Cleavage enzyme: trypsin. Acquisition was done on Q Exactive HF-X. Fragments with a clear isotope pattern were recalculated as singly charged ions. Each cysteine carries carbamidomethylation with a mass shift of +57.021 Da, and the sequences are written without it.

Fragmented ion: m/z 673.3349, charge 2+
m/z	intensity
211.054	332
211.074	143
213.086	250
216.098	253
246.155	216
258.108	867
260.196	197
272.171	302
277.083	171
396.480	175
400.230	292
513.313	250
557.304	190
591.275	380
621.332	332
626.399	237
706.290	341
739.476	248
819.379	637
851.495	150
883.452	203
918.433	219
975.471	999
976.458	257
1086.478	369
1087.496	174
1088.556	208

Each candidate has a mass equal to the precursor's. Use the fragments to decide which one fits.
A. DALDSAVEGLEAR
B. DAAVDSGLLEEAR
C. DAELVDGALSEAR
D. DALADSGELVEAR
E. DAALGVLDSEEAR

Select E (DAALGVLDSEEAR).

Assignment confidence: firm, 99%
Peak annotations: 246.155 (y2+), 258.108 (b3+), 591.275 (y5+), 706.290 (y6+), 819.379 (y7+), 975.471 (y9+), 1088.556 (y10+)